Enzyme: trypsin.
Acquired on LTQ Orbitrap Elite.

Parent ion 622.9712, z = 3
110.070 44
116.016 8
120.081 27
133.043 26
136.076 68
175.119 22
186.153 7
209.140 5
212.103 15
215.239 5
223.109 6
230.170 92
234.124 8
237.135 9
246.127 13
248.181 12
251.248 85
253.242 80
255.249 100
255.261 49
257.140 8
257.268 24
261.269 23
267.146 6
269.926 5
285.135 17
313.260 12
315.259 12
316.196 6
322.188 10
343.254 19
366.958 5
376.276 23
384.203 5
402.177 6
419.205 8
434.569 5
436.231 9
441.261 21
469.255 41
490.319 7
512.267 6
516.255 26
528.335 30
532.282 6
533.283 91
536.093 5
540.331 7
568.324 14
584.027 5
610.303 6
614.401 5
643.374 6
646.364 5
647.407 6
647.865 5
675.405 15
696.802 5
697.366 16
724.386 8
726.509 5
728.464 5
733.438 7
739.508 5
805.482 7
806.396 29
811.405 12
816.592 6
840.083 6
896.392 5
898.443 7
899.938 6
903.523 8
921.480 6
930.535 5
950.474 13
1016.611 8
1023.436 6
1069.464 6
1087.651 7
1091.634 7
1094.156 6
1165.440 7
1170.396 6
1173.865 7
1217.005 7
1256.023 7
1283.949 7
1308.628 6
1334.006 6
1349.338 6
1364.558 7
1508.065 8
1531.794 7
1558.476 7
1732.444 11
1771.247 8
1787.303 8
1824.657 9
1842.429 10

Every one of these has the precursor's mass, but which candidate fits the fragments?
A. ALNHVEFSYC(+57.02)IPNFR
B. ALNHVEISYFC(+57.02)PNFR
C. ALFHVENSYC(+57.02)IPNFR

C.

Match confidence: very high, 99%
Fragment assignments: 175.119 [y1 +R], 322.188 [y2 +F], 436.231 [y3 +N], 533.283 [y4 +P], 267.146 [y4^2+], 646.364 [y5 +I], 806.396 [y6 +C(+57.02)], 469.255 [b4], 568.324 [b5 +V], 697.366 [b6 +E], 811.405 [b7 +N], 898.443 [b8 +S], 419.205 [y3-17], 516.255 [y4-17], 441.261 [a4], 540.331 [a5], 384.203 [int. FHV], 110.070 [imm H], 120.081 [imm F], 133.043 [imm C(cam)], 136.076 [imm Y]